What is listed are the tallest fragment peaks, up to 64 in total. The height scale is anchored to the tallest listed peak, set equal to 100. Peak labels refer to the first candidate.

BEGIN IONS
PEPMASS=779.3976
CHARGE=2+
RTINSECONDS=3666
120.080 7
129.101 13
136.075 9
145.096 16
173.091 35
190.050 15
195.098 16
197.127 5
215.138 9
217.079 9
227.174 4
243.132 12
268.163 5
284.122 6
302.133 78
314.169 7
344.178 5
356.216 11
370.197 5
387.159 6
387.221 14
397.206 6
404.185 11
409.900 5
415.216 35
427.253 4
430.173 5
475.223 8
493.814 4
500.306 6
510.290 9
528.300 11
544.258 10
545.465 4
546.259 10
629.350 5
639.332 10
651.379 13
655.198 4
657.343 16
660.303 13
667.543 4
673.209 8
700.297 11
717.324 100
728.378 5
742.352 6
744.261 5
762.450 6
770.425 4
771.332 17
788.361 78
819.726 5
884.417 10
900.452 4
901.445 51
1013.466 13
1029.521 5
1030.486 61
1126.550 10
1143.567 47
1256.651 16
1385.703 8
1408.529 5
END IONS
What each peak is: 145.096 = a2, 173.091 = b2, 215.138 = EI-CO internal, 227.174 = IL internal, 243.132 = EI internal, 284.122 = b3-H2O, 302.133 = b3, 314.169 = AEI internal, 356.216 = EIL internal, 387.159 = y3-NH3, 387.221 = a4, 397.206 = b4-H2O, 404.185 = y3, 415.216 = b4, 427.253 = AEIL internal, 475.223 = y4, 500.306 = a5, 510.290 = b5-H2O, 528.300 = b5, 546.259 = y5, 629.350 = a6, 639.332 = b6-H2O, 657.343 = b6, 660.303 = y6, 700.297 = y7-NH3, 717.324 = y7, 770.425 = b7, 771.332 = y8-NH3, 788.361 = y8, 884.417 = y9-NH3, 901.445 = y9, 1013.466 = y10-NH3, 1030.486 = y10, 1126.550 = y11-NH3, 1143.567 = y11, 1256.651 = y12, 1385.703 = y13
Putative IDs: {"TAEILELAGNAARDN": 0.99}
Modified residues: none | Chemical formula: C64H108N20O25 | Calculated mass: 1556.7794 Da | Error: +0.8 ppm | Share of listed intensity explained: 81% | Backbone bonds with an ion: 11 of 14 | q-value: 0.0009 | Precursor neutral mass: 1556.781 Da | Order taken from the database: T1-A2, R13-N15

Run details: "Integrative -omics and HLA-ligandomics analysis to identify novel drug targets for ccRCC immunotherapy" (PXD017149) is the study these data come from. Source species: Homo sapiens. Recorded for this sample: material: tumor tissue; clinical group: clear cell renal cell carcinoma; extract: HLA class II peptides (Tü39 and L243 immunoprecipitation). The peptides went into the measurement without being digested by a protease. For these measurements the instrument was LTQ Orbitrap and fragmentation was done by HCD.